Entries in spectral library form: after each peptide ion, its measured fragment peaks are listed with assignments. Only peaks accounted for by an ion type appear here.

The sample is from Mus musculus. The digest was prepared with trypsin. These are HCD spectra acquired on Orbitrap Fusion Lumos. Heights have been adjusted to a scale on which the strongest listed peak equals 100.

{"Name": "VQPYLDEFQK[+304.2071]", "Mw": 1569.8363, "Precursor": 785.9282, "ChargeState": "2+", "mzs": [120.081, 136.076, 200.140, 211.108, 228.135, 229.119, 233.129, 245.078, 249.160, 261.124, 276.134, 277.155, 305.215, 325.187, 358.161, 374.208, 392.146, 392.182, 451.321, 489.235, 561.369, 562.353, 579.380, 618.278, 672.364, 726.449, 727.388, 765.343, 837.481, 855.492, 952.506, 953.495, 970.518, 1083.602, 1246.668, 1343.719], "intensities": [4, 25, 3, 20, 35, 8, 100, 8, 11, 91, 3, 4, 22, 3, 8, 24, 4, 10, 94, 39, 9, 23, 55, 13, 8, 63, 6, 5, 11, 35, 4, 4, 53, 34, 10, 21], "assignment": ["imm. F", "imm. Y", "a2", "b2-NH3", "b2", "internal LD", "internal PY-CO", "internal DE", "internal YL-CO", "internal PY", "internal FQ", "internal YL", "cleaved tag", "b3", "internal LDE", "internal PYL", "internal DEF", "internal YLD", "y1", "internal PYLD", "y2-H2O", "y2-NH3", "y2", "internal PYLDE", "y8++", "y3", "y9-H2O++", "internal PYLDEF", "y4-H2O", "y4", "y5-H2O", "y5-NH3", "y5", "y6", "y7", "y8"]}
P(correct): 0.99

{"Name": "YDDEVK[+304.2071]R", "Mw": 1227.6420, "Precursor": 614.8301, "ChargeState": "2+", "mzs": [112.087, 136.076, 158.093, 175.119, 251.103, 279.098, 305.215, 360.105, 394.125, 409.264, 418.271, 467.272, 475.784, 495.173, 523.168, 524.784, 533.298, 590.396, 594.243, 605.826, 606.318, 622.238, 689.466, 933.538, 950.562, 1065.586], "intensities": [4, 32, 4, 55, 7, 10, 10, 6, 18, 4, 69, 5, 100, 7, 19, 6, 5, 25, 4, 4, 8, 4, 8, 5, 4, 4], "assignment": ["imm. R-NH3", "imm. Y", "y1-NH3", "y1", "a2", "b2", "cleaved tag", "internal DDE", "b3", "y4-H2O++", "y4++", "y5-NH3++", "y5++", "a4", "b4", "y6-NH3++", "y6++", "y2-NH3", "a5", "p-H2O++", "p-NH3++", "b5", "y3-NH3", "y5-NH3", "y5", "y6"]}
P(correct): 0.98

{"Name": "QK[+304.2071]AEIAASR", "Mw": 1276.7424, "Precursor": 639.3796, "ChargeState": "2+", "mzs": [158.092, 175.119, 245.126, 262.151, 305.215, 316.161, 381.228, 517.311, 561.366, 630.374, 630.866, 633.391, 717.390, 733.451, 761.447, 874.541], "intensities": [12, 78, 5, 6, 14, 6, 10, 32, 6, 66, 100, 6, 14, 6, 16, 8], "assignment": ["y1-NH3", "y1", "y2-NH3", "y2", "cleaved tag", "y3-NH3", "b4++", "y5", "b2", "p-H2O++", "p-NH3++", "internal K[+304.2071]AE", "y7", "a4", "b4", "b5"]}
P(correct): 0.98

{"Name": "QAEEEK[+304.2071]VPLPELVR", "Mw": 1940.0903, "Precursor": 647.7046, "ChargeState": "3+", "mzs": [101.071, 102.055, 172.108, 175.119, 182.093, 183.076, 200.103, 201.087, 241.082, 259.093, 305.215, 312.120, 329.146, 387.272, 440.179, 441.162, 501.265, 550.801, 562.353, 569.222, 596.342, 613.368, 641.700, 677.943, 691.396, 742.464, 820.438, 823.505, 871.505, 922.574, 1002.508, 1101.575], "intensities": [4, 6, 6, 15, 6, 4, 6, 3, 9, 8, 20, 7, 4, 4, 3, 4, 20, 5, 12, 3, 5, 18, 5, 4, 4, 3, 6, 100, 9, 9, 7, 4], "assignment": ["a1", "imm. E", "a2", "y1", "b2-H2O", "b2-NH3", "b2", "internal AE", "internal EE-H2O", "internal EE", "cleaved tag", "b3-NH3", "b3", "y3", "b4-H2O", "b4-NH3", "b6-H2O++", "b7-H2O++", "internal EK[+304.2071]", "b5-H2O", "y5-NH3", "y5", "p-H2O+++", "y9++", "internal EEK[+304.2071]", "y10++", "internal EEEK[+304.2071]", "y7", "y12++", "y8", "b6-NH3", "b7-NH3"]}
P(correct): 0.99

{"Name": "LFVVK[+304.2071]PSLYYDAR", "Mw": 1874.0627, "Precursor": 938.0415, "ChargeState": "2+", "mzs": [120.081, 136.076, 158.092, 175.119, 229.129, 233.165, 246.156, 261.160, 298.176, 305.215, 360.228, 631.448, 708.895, 739.325, 758.422, 863.602, 891.601, 984.479, 985.484, 1416.777, 1515.842], "intensities": [12, 6, 4, 18, 8, 19, 100, 40, 5, 29, 13, 4, 4, 7, 3, 6, 16, 37, 37, 5, 5], "assignment": ["imm. F", "imm. Y", "y1-NH3", "y1", "y2-NH3", "a2", "y2", "b2", "internal PSL", "cleaved tag", "b3", "internal VVK[+304.2071]", "y9++", "internal PSLYYD", "y10++", "a5", "b5", "y8", "y8 13C", "y9", "y10"]}
P(correct): 0.99